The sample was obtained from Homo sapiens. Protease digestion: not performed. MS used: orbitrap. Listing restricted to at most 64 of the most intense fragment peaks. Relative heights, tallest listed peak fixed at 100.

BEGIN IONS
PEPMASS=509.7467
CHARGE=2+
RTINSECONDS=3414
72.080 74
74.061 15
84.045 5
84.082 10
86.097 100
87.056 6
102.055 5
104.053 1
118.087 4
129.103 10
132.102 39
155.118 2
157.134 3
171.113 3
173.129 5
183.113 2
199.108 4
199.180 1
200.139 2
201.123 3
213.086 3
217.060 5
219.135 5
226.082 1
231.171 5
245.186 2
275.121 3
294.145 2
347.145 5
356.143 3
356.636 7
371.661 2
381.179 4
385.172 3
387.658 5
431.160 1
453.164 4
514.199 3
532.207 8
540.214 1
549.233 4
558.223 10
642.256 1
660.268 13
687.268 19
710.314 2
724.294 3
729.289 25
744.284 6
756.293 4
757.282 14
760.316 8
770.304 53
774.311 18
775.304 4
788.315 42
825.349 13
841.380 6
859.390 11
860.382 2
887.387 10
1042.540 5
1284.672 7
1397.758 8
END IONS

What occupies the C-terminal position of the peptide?
L/I, that is, leucine or isoleucine.

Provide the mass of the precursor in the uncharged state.
In daltons, 1017.479, from (m/z − 1.00728) × 2.

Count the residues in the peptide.
It has 9 residues.

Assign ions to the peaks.
  74.06 a1
  84.05 imm Q-NH3
  86.10 imm L/I
  87.06 imm N
  104.05 imm M
  132.10 y1
  171.11 a2
  199.11 b2
  245.19 y2
  385.17 b4
  431.16 int PADM(ox)
  514.20 b5-H2O
  532.21 b5
  642.26 b6-H2O
  660.27 b6
  710.31 b7-CH4SO
  756.29 b7-H2O
  757.28 b7-NH3
  774.31 b7
  887.39 b8

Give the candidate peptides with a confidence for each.
TPADM(ox)QNIL
Conf.: 99%